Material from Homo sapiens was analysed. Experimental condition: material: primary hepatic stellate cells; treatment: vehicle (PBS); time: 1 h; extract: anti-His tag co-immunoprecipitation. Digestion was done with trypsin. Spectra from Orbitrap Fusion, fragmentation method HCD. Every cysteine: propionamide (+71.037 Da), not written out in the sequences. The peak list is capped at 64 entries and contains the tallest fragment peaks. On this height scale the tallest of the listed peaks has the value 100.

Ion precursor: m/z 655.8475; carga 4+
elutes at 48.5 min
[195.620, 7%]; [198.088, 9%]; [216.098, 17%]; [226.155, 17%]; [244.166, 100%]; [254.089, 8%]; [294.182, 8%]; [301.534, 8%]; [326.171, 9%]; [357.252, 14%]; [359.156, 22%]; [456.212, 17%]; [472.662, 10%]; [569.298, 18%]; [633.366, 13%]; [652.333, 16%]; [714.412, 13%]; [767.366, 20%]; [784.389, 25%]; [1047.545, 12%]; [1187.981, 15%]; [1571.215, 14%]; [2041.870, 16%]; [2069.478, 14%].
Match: KDDPLTNLNTAFDVAEKYLDIPK
Reliability: 90%
Chemical formula: C118H186N28O39; Precursor error: +6.7 ppm; Share of listed intensity explained: 67%; Backbone bonds with an ion: 6 of 22; Taxon: Homo sapiens; Precursor neutral mass: 2619.361 Da
Ions assigned:
- y2, 244.166
- y3, 357.252
- b3, 359.156
- b4, 456.212
- b5, 569.298
- b7, 784.389
- y2-H2O, 226.155
- b6-H2O, 652.333
- b7-NH3, 767.366
- int. TN-H2O, 198.088
- int. TN, 216.098
- int. DPL, 326.171